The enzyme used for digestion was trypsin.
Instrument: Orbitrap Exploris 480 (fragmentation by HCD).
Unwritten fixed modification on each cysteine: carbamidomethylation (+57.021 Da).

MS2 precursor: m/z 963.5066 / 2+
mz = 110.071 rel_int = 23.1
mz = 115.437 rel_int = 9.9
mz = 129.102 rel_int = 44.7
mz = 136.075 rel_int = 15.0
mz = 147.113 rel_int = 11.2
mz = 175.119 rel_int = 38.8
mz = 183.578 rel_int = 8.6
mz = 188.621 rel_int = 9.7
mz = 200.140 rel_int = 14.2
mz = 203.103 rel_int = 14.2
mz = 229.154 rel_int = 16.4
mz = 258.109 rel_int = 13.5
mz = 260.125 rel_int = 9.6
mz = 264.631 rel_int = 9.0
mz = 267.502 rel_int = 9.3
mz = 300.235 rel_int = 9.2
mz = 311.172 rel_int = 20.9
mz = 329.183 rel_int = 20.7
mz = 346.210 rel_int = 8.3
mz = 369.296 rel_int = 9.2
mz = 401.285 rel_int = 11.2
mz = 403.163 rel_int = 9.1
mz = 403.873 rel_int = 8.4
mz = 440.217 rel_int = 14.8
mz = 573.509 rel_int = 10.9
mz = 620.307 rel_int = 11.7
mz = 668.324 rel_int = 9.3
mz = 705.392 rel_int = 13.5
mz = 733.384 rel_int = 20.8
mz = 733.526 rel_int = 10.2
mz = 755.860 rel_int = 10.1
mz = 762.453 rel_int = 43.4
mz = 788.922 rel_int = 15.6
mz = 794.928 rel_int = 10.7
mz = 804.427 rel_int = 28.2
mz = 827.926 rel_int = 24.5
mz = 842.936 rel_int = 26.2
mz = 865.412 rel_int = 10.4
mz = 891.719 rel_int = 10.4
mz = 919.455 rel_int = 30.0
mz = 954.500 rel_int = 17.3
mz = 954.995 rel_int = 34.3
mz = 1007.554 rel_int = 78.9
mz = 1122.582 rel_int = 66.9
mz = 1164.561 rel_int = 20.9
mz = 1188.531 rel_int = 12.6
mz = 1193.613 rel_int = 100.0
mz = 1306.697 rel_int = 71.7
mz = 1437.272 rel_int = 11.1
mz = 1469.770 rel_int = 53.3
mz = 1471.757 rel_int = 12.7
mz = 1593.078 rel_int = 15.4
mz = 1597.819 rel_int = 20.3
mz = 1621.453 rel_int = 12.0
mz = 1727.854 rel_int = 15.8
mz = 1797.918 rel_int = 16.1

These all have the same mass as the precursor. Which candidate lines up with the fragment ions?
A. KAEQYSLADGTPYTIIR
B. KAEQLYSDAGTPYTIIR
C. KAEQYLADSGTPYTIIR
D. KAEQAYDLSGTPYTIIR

KAEQYLADSGTPYTIIR, candidate C. Matches (b and y ions) = 11 for A, 11 for B, 17 for C and 11 for D.

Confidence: very high, 99%
Ion assignments: [(136.075, "imm Y"), (175.119, "y1"), (200.140, "b2"), (258.109, "int(EQ)"), (311.172, "b3-H2O"), (329.183, "b3"), (401.285, "y3"), (440.217, "b4-NH3"), (620.307, "b5"), (705.392, "a6"), (733.384, "b6"), (762.453, "y6"), (804.427, "b7"), (919.455, "b8"), (954.500, "prec-H2O++"), (954.995, "prec-NH3++"), (1007.554, "y9"), (1122.582, "y10"), (1164.561, "b11"), (1193.613, "y11"), (1306.697, "y12"), (1469.770, "y13"), (1597.819, "y14"), (1797.918, "y16")]